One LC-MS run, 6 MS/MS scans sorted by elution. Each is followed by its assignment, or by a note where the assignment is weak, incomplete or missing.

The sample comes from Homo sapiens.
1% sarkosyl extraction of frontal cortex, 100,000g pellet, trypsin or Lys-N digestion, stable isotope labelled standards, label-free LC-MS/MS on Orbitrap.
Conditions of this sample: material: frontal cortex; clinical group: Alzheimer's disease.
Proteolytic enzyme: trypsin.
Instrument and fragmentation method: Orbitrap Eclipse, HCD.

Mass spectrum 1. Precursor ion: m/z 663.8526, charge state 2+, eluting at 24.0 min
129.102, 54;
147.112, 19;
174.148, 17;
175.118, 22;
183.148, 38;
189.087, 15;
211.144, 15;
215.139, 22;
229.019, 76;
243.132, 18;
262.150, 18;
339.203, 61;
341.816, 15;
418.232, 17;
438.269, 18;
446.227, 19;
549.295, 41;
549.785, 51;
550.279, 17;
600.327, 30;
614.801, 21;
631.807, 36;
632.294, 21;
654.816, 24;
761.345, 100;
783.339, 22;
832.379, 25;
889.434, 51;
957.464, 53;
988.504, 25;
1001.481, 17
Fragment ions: y1 175.118 | y2 262.150 | y7 761.345 | y8 889.434 | y9 988.504 | b2 211.144 | b3 339.203 | b4 438.269 | y10-H2O 2+ 549.785 | y10-NH3 2+ 550.279 | a2 183.148
ID: PIQVKPADSESR
Confidence: near certain
Calculated monoisotopic mass: 1325.6939 Da; Share of listed intensity explained: 43%; Precursor neutral mass: 1325.691 Da; Order taken from the database: P1-I2, P6-E10

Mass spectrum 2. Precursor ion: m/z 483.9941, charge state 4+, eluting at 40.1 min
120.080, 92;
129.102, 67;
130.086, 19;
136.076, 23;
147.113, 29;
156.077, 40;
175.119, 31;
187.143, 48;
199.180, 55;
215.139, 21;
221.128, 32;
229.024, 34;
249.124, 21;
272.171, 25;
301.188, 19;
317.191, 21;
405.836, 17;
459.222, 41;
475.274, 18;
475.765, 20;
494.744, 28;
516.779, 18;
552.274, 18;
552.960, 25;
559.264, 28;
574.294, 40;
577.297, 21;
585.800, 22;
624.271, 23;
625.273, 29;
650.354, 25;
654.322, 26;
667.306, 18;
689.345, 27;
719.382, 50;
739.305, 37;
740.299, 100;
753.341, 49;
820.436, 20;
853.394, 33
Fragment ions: y1 175.119 | y3 317.191 | y5 574.294 | b8 2+ 459.222 | b9 2+ 494.744 | b10 2+ 559.264
ID: VNHVHGC[Carbamidomethyl]LAELQEQAAR isolated at M+1
Confidence: very likely
Calculated monoisotopic mass: 1930.9432 Da; Share of listed intensity explained: 14%; Precursor neutral mass: 1931.947 Da (M+1 peak); Order taken from the database: V1-L8, L11-Q12, E13-Q14

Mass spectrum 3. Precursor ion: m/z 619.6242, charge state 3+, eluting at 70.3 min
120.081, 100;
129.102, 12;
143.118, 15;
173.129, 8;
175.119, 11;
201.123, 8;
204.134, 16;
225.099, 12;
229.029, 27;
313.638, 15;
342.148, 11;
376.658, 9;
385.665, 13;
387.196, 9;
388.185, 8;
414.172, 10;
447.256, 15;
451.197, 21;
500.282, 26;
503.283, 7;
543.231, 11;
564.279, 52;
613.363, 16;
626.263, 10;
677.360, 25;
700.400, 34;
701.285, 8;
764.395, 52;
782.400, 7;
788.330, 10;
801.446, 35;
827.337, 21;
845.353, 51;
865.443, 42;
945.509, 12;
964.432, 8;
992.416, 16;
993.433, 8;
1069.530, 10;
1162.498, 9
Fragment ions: y1 175.119 | y3 451.197 | y4 564.279 | y5 677.360 | y6 764.395 | y7 865.443 | y9 1069.530 | b2 225.099 | b6 543.231 | b9 788.330 | b10 845.353 | b11 992.416 | y3-CH4SO 387.196 | y4-CH4SO 500.282 | y5-CH4SO 613.363 | y6-CH4SO 700.400 | y7-CH4SO 801.446 | b7-H2O 626.263 | b7-H2O 2+ 313.638 | b8-H2O 2+ 342.148 | b9-H2O 2+ 385.665 | b10-H2O 827.337 | b10-H2O 2+ 414.172 | b13-H2O 1162.498 | internal SL-CO 173.129 | internal SL 201.123 | immonium F 120.081
ID: HSFGGGTGSGFTSLLM[Oxidation]ER
Confidence: near certain
Calculated monoisotopic mass: 1855.8523 Da; Share of listed intensity explained: 81%; Precursor neutral mass: 1855.851 Da; Termini: one end was not made by the enzyme; Order taken from the database: H1-S2, F3-G6, T7-S9, M16-E17

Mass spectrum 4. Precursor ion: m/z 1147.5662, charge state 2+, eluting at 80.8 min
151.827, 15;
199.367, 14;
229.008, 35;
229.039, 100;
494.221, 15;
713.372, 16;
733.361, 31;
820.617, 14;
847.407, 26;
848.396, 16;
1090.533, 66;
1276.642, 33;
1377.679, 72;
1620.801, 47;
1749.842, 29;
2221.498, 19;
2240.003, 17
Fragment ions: y6 733.361 | y7 847.407 | y10 1090.533 | y13 1377.679 | y16 1620.801 | y17 1749.842
ID: SVSSLAEGSVTSVGSVNPAENFR
Confidence: very likely
Calculated monoisotopic mass: 2293.1186 Da; Share of listed intensity explained: 48%; Precursor neutral mass: 2293.118 Da; Termini: one end was not made by the enzyme; Order taken from the database: S1-A6, G8-V10, T11-V13, G14-V16, P18-R23

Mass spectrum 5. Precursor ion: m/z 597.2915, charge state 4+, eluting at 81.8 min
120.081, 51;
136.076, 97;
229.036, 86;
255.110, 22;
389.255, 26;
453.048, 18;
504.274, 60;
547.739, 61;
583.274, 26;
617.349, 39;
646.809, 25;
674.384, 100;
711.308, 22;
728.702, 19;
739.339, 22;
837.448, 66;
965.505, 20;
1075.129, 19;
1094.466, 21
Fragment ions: y3 389.255 | y4 504.274 | y6 674.384 | y7 837.448 | y8 965.505 | b7 739.339 | b10 1094.466 | b10 2+ 547.739 | b12 2+ 646.809 | immonium Y 136.076
ID: SKHN[Deamidated]GVDPEEVVEQYGIDTIR
Confidence: likely
Precursor neutral mass: 2385.137 Da

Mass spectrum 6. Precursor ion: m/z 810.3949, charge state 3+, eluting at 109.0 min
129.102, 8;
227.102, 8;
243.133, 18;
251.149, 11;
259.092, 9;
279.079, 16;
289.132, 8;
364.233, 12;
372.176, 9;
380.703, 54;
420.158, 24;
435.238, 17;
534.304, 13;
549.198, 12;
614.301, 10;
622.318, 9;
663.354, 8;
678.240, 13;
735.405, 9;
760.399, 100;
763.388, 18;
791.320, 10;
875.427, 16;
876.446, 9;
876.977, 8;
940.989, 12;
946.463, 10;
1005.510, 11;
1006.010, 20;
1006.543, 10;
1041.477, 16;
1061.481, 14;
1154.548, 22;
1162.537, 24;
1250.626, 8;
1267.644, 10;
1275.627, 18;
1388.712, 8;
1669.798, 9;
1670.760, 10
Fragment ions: y3 435.238 | y4 534.304 | y5 663.354 | y6 760.399 | y6 2+ 380.703 | y7 875.427 | y8 946.463 | y9 1061.481 | y10 1162.537 | y11 1275.627 | y12 1388.712 | y13 2+ 763.388 | y16 2+ 940.989 | y17 2+ 1005.510 | b3 420.158 | b4 549.198 | b5 678.240 | b6 791.320 | b8 1041.477 | b9 1154.548 | b10 1267.644 | b14 1669.798 | y1-H2O 129.102 | a2 279.079 | internal PE 227.102 | internal LE 243.133 | internal LH 251.149 | internal EE 259.092 | internal C[Carbamidomethyl]K 289.132 | internal LLH 364.233 | internal LEE 372.176 | y17 2+ M+1 1006.010
ID: C[Pyro-carbamidomethyl]YLEELLHILTDADPEVC[Carbamidomethyl]KK
Confidence: likely
Precursor neutral mass: 2428.163 Da